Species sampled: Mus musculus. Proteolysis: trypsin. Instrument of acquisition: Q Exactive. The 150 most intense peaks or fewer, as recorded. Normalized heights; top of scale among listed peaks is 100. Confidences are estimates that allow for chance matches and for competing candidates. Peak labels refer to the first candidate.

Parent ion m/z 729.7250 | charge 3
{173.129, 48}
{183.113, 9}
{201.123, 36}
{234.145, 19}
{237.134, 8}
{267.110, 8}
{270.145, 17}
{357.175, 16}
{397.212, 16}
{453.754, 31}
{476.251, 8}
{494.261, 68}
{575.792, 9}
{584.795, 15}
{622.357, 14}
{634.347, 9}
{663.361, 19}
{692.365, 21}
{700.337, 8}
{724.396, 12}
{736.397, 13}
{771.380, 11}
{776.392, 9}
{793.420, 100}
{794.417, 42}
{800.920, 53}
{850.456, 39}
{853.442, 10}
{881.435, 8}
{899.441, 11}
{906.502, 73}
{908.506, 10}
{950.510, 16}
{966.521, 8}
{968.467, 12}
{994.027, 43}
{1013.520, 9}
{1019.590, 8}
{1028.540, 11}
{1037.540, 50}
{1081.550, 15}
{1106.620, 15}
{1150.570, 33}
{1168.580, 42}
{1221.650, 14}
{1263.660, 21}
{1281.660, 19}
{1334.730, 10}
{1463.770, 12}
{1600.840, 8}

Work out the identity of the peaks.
{"234.145": "y2", "397.212": "y3", "494.261": "y4", "622.357": "y5", "736.397": "y6", "793.420": "y7", "906.502": "y8", "453.754": "y8²⁺", "1019.590": "y9", "1106.620": "y10", "1221.650": "y11", "1334.730": "y12", "1463.770": "y13", "1600.840": "y14", "800.920": "y14²⁺", "850.456": "y15²⁺", "950.510": "y17²⁺", "994.027": "y18²⁺", "1037.540": "y19²⁺", "201.123": "b2", "724.396": "b7", "853.442": "b8", "966.521": "b9", "1081.550": "b10", "1168.580": "b11", "584.795": "b11²⁺", "1281.660": "b12", "476.251": "y4-H2O", "776.392": "y7-NH3", "1028.540": "y19-H2O²⁺", "183.113": "b2-H2O", "270.145": "b3-H2O", "357.175": "b4-H2O", "1150.570": "b11-H2O", "575.792": "b11-H2O²⁺", "1263.660": "b12-H2O", "173.129": "a2", "237.134": "internal VH", "267.110": "internal HE", "794.417": "y7 iso1"}

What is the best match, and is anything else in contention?
  LSSSIVHEIDSILGNKPYSK | 0.99

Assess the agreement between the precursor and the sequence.
With a calculated m/z of 729.7267, the error comes to -2.3 ppm.